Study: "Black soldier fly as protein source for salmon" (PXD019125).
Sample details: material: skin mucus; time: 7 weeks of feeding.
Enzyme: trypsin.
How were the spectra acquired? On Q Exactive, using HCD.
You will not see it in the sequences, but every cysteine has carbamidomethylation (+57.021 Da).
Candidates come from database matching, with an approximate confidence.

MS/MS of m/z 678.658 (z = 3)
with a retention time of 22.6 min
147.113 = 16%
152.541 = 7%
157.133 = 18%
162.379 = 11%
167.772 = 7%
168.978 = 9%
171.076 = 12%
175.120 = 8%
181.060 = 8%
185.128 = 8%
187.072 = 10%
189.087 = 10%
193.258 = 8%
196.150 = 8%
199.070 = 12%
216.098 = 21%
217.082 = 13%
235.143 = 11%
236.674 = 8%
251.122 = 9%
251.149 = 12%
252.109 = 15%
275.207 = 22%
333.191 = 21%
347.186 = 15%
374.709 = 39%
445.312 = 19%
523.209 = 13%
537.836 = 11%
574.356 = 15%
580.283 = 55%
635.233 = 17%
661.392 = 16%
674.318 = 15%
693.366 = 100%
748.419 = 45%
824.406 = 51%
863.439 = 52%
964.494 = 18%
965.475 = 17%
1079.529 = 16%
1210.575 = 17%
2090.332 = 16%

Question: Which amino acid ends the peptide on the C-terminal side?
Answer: Lysine, written K.

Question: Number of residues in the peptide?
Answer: Residues: 18.

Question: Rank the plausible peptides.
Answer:
* SQLHNIMMDTDSSEAVKK (confidence 99%)

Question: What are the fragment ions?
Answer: y1 at 147.113; int DT-CO at 189.087; b2-NH3 at 199.070; b2 at 216.098; int DT at 217.082; int LH at 251.149; int HN at 252.109; y2 at 275.207; b6^2 at 347.186; y7^2 at 374.709; y4 at 445.312; y5 at 574.356; b5 at 580.283; y6 at 661.392; b6 at 693.366; y7 at 748.419; b7 at 824.406; y8 at 863.439; y9 at 964.494; y10 at 1079.529; y11 at 1210.575

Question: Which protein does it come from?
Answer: Translation initiation factor IF-2 (LOC106570110, A0A1S3M2Z4), residues 39 to 56.

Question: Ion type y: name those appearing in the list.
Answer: y1, y2, y4, y5, y6, y7, y8, y9, y10 and y11.

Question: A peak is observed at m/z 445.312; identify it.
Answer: Ion y4 is the peak at m/z 445.312: the last 4 residues (AVKK), charge 1+.